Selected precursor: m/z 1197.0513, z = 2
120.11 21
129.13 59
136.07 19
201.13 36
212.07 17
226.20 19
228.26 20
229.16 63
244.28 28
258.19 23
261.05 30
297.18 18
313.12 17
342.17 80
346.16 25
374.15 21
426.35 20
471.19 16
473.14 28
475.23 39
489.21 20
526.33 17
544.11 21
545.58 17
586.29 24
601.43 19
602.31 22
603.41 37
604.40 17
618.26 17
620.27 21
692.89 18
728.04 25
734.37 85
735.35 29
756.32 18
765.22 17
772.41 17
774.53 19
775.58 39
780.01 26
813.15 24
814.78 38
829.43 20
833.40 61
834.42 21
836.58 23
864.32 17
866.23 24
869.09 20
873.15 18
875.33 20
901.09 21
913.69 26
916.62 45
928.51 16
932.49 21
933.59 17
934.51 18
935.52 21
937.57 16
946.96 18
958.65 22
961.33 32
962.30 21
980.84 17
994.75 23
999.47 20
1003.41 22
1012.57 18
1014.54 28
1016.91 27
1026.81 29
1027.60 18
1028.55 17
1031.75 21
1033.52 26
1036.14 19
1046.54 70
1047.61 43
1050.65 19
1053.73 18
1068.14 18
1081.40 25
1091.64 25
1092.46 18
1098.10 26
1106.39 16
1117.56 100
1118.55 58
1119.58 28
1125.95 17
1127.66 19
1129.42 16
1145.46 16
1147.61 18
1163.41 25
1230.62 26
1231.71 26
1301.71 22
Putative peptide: DLLMEEDDMALANVVMQEAQK
Chance of being right: 0.90
Mass error: -3.3 ppm
Source protein: Condensin-2 complex subunit D3 (NCAPD3, P42695)
Position in protein: 1166-1186
Protein's organism: Homo sapiens
Residues whose order the peaks leave open: D1-L2, E6-D7, A19-K21
Labelled peaks:
m/z 346.16: y3
m/z 475.23: y4
m/z 603.41: y5
m/z 734.37: y6
m/z 833.40: y7
m/z 932.49: y8
m/z 1046.54: y9
m/z 1117.56: y10
m/z 1230.62: y11
m/z 1301.71: y12
m/z 774.53: y14(2+)
m/z 229.16: b2
m/z 342.17: b3
m/z 473.14: b4
m/z 602.31: b5
m/z 961.33: b8
m/z 1092.46: b9
m/z 1163.41: b10
m/z 129.13: y1-H2O
m/z 586.29: y5-NH3
m/z 1145.46: b10-H2O
m/z 201.13: a2
m/z 604.40: y5 13C
m/z 735.35: y6 13C
m/z 834.42: y7 13C
m/z 962.30: b8 13C
m/z 1047.61: y9 13C
m/z 1118.55: y10 13C

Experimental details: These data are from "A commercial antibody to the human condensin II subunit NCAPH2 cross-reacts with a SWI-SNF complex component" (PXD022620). Sample source (organism): Homo sapiens. The study tests whether a commercial polyclonal anti-NCAPH2 antibody (B276) used to probe the condensin II interactome also pulls down SWI/SNF chromatin remodelling complex components. Immunoprecipitations from human HEK-293T nuclear lysates (crosslinked or not) with B276 were analysed by LC-MS/MS and scored against controls for enrichment. Recorded for this sample: extract: on-bead tryptic digest of immunoprecipitate; method: Orbitrap Fusion. Cleaved with trypsin. The data were collected using HCD fragmentation. MS2 resolution: low (0.5 m/z tolerance).